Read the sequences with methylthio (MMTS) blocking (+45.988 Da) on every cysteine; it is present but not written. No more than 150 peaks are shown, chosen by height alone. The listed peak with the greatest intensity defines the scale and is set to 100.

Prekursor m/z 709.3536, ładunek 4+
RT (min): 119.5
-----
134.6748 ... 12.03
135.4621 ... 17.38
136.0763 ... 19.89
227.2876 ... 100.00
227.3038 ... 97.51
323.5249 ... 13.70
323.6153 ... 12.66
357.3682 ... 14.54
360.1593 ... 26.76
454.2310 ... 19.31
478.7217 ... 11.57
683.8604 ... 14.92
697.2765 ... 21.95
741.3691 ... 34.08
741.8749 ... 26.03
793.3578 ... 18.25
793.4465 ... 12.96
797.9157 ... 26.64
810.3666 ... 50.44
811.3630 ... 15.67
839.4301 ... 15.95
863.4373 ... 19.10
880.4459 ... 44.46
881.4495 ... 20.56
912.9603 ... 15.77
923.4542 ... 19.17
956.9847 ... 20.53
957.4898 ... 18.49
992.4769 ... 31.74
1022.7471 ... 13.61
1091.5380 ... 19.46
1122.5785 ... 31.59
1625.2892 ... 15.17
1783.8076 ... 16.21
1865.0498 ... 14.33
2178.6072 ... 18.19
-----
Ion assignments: 454.2310 [y4]; 880.4459 [y8]; 1122.5785 [y10]; 683.8604 [y12²⁺]; 741.3691 [y13²⁺]; 797.9157 [y14²⁺]; 863.4373 [y15²⁺]; 912.9603 [y16²⁺]; 697.2765 [b6]; 810.3666 [b7]; 923.4542 [b8]; 992.4769 [b9-H2O]; 1091.5380 [b10-H2O]; 360.1593 [internal MLD]; 136.0763 [immonium Y]; 741.8749 [y13²⁺ 13C]; 811.3630 [b7 13C]; 881.4495 [y8 13C]
Assignment: IEDHSDIISVMLDMINKPTEVGSYK [fairly confident, 90%]
PTMs: none | Calculated monoisotopic mass: 2833.3878 Da | Mass error: -0.9 ppm | Share of listed intensity explained: 51% | Backbone bonds with an ion: 11 of 24 | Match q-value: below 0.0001 | Precursor neutral mass: 2833.385 Da | Order not shown by the fragments: I1-D6, M14-I15, N16-K17, P18-V21, G22-K25

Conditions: The biological source of the sample is Arabidopsis thaliana. Sample details: strain: Col-0; material: seedlings, 7-day-old; extract: streptavidin pull-down of biotinylated proteins, on-bead trypsin digest. Protease: trypsin. The instrument in this experiment was Orbitrap Exploris 480; ions were fragmented by HCD.